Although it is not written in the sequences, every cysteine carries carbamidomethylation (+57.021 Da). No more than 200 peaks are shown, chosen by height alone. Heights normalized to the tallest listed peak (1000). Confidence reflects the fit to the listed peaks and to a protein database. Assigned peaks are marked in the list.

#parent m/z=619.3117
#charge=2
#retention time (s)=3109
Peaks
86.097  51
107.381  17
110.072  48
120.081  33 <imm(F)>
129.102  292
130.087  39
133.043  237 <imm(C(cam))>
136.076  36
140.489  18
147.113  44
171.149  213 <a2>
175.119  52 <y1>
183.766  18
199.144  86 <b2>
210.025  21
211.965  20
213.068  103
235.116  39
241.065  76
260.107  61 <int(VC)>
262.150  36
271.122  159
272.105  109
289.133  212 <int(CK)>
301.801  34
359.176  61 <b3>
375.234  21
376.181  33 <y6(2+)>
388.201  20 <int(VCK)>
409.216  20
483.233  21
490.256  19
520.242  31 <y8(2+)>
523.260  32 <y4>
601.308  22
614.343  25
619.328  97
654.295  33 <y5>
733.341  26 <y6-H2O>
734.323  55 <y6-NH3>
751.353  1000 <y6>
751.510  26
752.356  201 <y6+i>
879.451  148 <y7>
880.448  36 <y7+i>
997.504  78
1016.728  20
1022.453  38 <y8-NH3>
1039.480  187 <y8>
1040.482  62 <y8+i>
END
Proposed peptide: VVCKPMSNFR
Posterior probability: 99%
Runners-up: none in contention
Mods: only the fixed ones
Elemental formula: C53H88N16O14S2
Calculated monoisotopic mass: 1236.6107 Da
Share of listed intensity explained: 65%
Measured neutral mass: 1236.609 Da
Specificity: one end was not made by the enzyme

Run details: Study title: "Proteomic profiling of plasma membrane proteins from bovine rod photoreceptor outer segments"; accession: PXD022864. The study covers Bos taurus and Mus musculus. Conditions of this sample: material: retina serial section; section number: 1. Protease for the digest: trypsin. Recorded with HCD fragmentation (instrument: Q Exactive HF).